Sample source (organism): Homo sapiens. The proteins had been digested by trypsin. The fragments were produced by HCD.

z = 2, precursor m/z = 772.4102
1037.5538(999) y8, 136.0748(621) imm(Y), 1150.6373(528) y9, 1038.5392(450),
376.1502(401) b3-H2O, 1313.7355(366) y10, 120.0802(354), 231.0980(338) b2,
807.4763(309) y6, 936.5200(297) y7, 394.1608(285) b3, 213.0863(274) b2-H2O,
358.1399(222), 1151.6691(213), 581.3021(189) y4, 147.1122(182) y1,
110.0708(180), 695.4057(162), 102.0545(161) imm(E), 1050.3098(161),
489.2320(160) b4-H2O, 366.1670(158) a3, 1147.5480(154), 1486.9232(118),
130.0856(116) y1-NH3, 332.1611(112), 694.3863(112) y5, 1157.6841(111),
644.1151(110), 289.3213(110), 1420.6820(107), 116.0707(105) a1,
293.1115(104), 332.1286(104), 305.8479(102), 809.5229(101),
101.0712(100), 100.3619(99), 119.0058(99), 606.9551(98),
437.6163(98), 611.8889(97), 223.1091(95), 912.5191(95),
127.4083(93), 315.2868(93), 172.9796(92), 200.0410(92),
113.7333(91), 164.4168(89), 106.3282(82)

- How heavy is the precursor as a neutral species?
  Evaluating 2 × (m/z − 1.00728) gives 1542.806 Da.

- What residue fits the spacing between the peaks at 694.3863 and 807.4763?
  It works out to 113.0900, which fits leucine or isoleucine (L/I) (residue mass 113.0841).

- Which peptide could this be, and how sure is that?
  #1 [Acetyl]-TSYLTELIDRYK (near certain)